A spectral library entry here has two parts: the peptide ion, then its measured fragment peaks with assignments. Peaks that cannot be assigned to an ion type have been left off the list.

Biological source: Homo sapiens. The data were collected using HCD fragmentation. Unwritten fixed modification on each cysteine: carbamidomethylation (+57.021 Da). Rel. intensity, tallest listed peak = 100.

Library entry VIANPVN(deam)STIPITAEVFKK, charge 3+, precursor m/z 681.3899
102.06	14	imm(E)
120.08	89	imm(F)
129.10	63	y1-H2O
147.11	17	y1
185.16	100	a2
213.16	65	b2
283.14	12	internal ANP
284.20	17	b3
312.15	14	internal PVN(deam)
399.19	23	internal PVN(deam)S
512.27	13	internal PITAE
516.81	31	y9^2
721.42	12	y6
724.90	10	y13^2
822.47	38	y7
822.96	19	y15^2
879.45	9	b9-H2O
935.55	11	y8
1032.61	94	y9
1448.80	19	y13
Probability correct: 99%

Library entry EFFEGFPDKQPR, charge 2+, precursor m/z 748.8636
120.08	100	imm(F)
159.08	8	internal EG-CO
175.12	15	y1
187.07	11	internal EG
226.12	18	internal QP
249.12	46	a2
259.11	11	b2-H2O
272.17	24	y2
277.12	60	b2
334.14	26	internal FEG
370.71	10	y6^2
400.23	9	y3
406.17	11	b3-H2O
424.19	11	b3
472.76	8	y8^2
528.33	49	y4
610.81	21	y10^2
611.31	22	y10^2 13C
625.34	14	y5-H2O
684.34	9	y11^2
739.85	13	precursor-H2O^2
740.41	85	y6
887.46	11	y7
944.50	40	y8
1073.54	23	y9
1220.60	13	y10
Probability correct: 99%